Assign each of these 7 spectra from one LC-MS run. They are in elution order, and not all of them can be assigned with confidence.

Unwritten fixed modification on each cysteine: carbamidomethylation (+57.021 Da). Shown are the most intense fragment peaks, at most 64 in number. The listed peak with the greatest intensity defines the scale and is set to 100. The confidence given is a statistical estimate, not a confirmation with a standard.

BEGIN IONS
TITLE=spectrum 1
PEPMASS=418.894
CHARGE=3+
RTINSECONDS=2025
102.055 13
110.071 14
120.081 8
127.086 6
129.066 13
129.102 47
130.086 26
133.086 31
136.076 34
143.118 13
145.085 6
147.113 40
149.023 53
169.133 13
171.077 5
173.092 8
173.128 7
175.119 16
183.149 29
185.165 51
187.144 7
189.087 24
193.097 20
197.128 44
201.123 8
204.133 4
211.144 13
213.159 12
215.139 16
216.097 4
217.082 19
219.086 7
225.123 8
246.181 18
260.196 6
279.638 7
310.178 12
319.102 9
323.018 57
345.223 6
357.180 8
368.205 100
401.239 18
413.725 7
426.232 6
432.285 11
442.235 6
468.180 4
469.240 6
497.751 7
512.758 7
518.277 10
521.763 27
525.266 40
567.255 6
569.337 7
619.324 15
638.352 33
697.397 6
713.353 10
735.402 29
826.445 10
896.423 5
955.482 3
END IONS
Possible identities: unassigned
Measured neutral mass: 1253.660 Da

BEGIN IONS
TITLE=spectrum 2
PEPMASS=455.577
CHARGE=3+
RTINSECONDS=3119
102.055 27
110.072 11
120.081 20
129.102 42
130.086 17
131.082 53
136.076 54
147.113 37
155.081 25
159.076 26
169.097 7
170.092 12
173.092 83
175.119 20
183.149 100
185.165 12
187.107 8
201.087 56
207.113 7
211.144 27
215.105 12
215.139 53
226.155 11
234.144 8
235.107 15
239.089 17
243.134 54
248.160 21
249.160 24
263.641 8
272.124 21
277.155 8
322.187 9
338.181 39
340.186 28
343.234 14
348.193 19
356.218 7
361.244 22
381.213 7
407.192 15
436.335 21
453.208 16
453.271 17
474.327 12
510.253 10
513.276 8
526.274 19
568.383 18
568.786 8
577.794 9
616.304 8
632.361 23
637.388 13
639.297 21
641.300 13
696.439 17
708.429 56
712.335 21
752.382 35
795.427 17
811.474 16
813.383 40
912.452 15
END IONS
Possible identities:
1. PIELVTADHQNK (0.99)
Measured neutral mass: 1363.709 Da
Residues the ladder does not order: P1-I2, H9-Q10
Assigned peaks:
y1 147.113
y2++ 131.082
y4 526.274
y4++ 263.641
y5 641.300
y6 712.335
y7 813.383
y7++ 407.192
y8 912.452
y9++ 513.276
y10++ 577.794
b2 211.144
b3 340.186
b4 453.271
y1-H2O 129.102
y1-NH3 130.086
y10-H2O++ 568.786
a2 183.149
int IEL 356.218
immonium E 102.055
immonium H 110.072

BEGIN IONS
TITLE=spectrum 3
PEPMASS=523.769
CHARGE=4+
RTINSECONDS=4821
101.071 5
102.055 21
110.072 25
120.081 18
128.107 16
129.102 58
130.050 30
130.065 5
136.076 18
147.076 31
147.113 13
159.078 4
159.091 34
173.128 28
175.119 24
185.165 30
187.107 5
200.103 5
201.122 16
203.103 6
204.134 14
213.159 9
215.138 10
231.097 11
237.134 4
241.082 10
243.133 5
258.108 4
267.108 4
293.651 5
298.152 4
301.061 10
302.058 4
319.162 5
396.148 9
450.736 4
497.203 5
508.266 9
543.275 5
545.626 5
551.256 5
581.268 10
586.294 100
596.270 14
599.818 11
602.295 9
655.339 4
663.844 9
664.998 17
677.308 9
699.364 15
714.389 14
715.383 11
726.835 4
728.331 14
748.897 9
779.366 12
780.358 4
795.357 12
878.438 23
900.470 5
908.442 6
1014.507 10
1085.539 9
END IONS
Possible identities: unidentified
Measured neutral mass: 2091.047 Da

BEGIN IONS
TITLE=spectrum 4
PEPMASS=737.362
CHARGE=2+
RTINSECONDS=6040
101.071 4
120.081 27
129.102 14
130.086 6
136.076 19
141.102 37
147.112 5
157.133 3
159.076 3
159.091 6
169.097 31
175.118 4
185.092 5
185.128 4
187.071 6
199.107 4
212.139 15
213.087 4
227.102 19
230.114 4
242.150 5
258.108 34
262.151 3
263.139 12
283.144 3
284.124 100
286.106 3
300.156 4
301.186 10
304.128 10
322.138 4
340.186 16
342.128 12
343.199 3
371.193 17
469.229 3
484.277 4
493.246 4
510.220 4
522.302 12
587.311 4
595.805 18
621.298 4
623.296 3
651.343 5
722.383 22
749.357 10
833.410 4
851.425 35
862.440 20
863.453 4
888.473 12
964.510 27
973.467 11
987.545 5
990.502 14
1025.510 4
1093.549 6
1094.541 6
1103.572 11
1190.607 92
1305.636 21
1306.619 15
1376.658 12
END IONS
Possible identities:
1. PADPELEAEFLSR (0.99)
Measured neutral mass: 1472.709 Da
Residues the ladder does not order: F10-L11
Assigned peaks:
y1 175.118
y2 262.151
y4 522.302
y5 651.343
y6 722.383
y7 851.425
y8 964.510
y9 1093.549
y10 1190.607
y10++ 595.805
y11 1305.636
y12 1376.658
b2 169.097
b3 284.124
b5 510.220
b6 623.296
y7-H2O 833.410
a2 141.102
int AD-CO 159.076
int DP-CO 185.092
int AD 187.071
int PE-CO 199.107
int DP 213.087
int PE 227.102
int PEL 340.186
int DPE 342.128
int PELE 469.229
immonium F 120.081

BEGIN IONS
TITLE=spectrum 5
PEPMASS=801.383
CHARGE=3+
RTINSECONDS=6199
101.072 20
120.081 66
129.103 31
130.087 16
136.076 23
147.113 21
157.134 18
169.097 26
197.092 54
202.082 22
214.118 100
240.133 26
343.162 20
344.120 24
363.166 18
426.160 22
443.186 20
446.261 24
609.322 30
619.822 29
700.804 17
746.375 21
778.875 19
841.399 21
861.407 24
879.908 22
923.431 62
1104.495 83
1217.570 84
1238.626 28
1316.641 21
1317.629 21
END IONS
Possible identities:
1. VNNDLSNAEQVLDQDHYGLEK with an M+1 precursor (0.99)
Measured neutral mass: 2401.127 Da (M+1 peak)
Residues the ladder does not order: V1-N2, N3-D4, N7-Q10, D13-Q14, G18-E20
Assigned peaks:
y1 147.113
y4 446.261
y5 609.322
y6 746.375
y7 861.407
y9 1104.495
y10 1217.570
y11 1316.641
y15++ 879.908
y16++ 923.431
b2 214.118
b4 443.186
y1-H2O 129.103
y1-NH3 130.087
y13-NH3++ 778.875
b2-NH3 197.092
b4-NH3 426.160
int SN 202.082
int NDL 343.162
int NND 344.120
immonium Q 101.072
immonium Y 136.076

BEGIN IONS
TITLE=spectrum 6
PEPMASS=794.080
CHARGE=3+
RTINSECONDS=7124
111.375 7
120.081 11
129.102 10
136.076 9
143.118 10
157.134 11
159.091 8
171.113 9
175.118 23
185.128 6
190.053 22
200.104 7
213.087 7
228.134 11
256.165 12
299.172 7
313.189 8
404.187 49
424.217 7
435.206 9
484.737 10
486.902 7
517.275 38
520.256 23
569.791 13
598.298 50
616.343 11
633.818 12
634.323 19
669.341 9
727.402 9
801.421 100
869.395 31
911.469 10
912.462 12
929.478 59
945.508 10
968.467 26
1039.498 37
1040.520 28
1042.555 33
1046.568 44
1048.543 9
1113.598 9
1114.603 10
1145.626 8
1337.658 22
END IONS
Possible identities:
1. KDVNPDEAVAVGAAIQGQVLGGDR with an M+1 precursor (0.99)
Measured neutral mass: 2379.218 Da (M+1 peak)
Residues the ladder does not order: K1-A8, G17-Q18, G21-D23
Assigned peaks:
y1 175.118
y4 404.187
y5 517.275
y6 616.343
y8 801.421
y9 929.478
y10 1042.555
y11 1113.598
b8 869.395
b8++ 435.206
b9 968.467
b9++ 484.737
b10 1039.498
b10++ 520.256
b11++ 569.791
b12++ 598.298
b13++ 633.818
b14 1337.658
b14++ 669.341
y9-H2O 911.469
y9-NH3 912.462
int AV-CO 143.118
int AI-CO 157.134
int AV 171.113
int AI 185.128
int GAA 200.104
int PD 213.087
int QV 228.134
int AAI 256.165
int IQG 299.172
int AIQ 313.189
b13++ 13C 634.323
y11 13C 1114.603

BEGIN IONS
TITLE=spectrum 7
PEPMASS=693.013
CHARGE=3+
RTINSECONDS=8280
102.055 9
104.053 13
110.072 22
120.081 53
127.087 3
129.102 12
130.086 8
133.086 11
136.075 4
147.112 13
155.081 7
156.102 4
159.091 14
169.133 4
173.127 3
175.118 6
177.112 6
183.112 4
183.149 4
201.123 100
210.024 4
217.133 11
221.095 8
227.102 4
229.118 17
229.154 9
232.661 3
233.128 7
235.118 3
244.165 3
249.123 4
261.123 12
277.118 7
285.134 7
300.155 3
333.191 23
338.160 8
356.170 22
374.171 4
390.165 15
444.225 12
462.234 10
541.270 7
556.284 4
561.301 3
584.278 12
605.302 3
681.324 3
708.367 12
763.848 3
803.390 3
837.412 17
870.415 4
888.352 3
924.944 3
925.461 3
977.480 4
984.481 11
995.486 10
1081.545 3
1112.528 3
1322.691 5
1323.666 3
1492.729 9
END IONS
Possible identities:
1. DIAFHPVGTGPFEFVEWK with an M+1 precursor (0.99)
Measured neutral mass: 2076.017 Da (M+1 peak)
Residues the ladder does not order: D1-I2, F4-H5, V7-G10, F12-E13
Assigned peaks:
y1 147.112
y2 333.191
y3 462.234
y4 561.301
y5 708.367
y7 984.481
y8 1081.545
y8++ 541.270
y13 1492.729
b2 229.118
b3 300.155
b5 584.278
b6 681.324
b10 995.486
y1-H2O 129.102
y1-NH3 130.086
y3-H2O 444.225
b10-H2O 977.480
a2 201.123
a5 556.284
int GP-CO 127.087
int GP 155.081
int HP 235.118
int FE-CO 249.123
int FE 277.118
int FH 285.134
int AFH 356.170
int PFE 374.171
immonium E 102.055
immonium H 110.072
immonium F 120.081
immonium W 159.091

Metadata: For digestion, trypsin was used. MS2 spectra: HCD, acquired on Q Exactive HF.